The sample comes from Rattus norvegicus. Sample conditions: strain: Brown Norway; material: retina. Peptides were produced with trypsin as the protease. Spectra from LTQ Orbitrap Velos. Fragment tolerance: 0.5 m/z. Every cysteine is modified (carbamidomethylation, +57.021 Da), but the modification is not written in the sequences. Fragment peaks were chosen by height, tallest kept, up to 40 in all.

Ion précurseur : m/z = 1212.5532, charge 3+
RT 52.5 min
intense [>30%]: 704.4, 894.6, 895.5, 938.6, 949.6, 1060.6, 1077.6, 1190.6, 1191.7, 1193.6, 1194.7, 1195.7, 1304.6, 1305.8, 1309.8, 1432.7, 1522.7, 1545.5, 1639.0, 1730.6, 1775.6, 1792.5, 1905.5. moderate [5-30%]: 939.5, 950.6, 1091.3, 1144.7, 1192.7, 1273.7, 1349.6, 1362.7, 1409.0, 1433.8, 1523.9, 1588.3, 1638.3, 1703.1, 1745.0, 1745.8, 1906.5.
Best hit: MVDEDQDEEEEKDSILGQLQNLQNMDLDTIK
Estimated confidence: high, 99%
Alternative assignments: none close
Modifications: none
Calculated mass: 3634.6502 Da
Explained intensity: 51%
Bonds covered: 13 of 30
Source protein: Complexin 4 (Cplx4, D3ZM85)
Organism: Rattus norvegicus
Neutral mass: 3634.638 Da
Annotated peaks: 704.4 (y6) | 949.6 (y8) | 950.6 (y8+i) | 1077.6 (y9) | 1091.3 (b9) | 1190.6 (y10) | 1191.7 (y10+i) | 1304.6 (y11) | 1305.8 (y11+i) | 1349.6 (b11) | 1432.7 (y12) | 1433.8 (y12+i) | 1545.5 (y13) | 1638.3 (b28^2) | 1703.1 (y29^2) | 1730.6 (y15) | 1792.5 (b15)